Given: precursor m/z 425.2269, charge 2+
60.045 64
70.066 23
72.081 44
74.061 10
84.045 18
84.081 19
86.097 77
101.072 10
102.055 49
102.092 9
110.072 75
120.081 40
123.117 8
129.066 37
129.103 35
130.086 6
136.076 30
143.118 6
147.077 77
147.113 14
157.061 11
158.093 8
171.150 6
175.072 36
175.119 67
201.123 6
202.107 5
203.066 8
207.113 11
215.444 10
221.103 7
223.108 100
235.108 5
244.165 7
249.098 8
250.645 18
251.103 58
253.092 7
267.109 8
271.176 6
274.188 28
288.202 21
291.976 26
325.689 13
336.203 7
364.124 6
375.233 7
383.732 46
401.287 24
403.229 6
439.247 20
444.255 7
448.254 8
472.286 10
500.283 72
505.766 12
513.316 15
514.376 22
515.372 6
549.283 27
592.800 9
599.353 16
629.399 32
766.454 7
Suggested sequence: SYVPEVR
Confidence in the match: 98%
Also possible: -
PTMs: none
Calculated monoisotopic mass: 848.4392 Da
Precursor error: +0.0 ppm
Matched intensity: 40%
Cleavages seen: 5 of 6
Residues the ladder does not order: S1-Y2
Interpreted peaks: 223.108 (a2+), 500.283 (y4+), 175.119 (y1+), 60.045 (a1+), 251.103 (b2+), 102.055 (immonium E), 72.081 (immonium V), 136.076 (immonium Y), 274.188 (y2+), 70.066 (immonium P), 250.645 (y4++), 84.045 (immonium E-H2O), 599.353 (y5+), 158.093 (y1-NH3+), 403.229 (y3+)

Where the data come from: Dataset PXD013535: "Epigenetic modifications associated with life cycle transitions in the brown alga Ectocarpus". Organism(s): Ectocarpus siliculosus. Recorded for this sample: strain: Ec32; material: histones from isolated nuclei; extract: acid-extracted histones, SDS-PAGE gel band, protease digest. enzyme=trypsin. Measured on Q Exactive HF-X (HCD).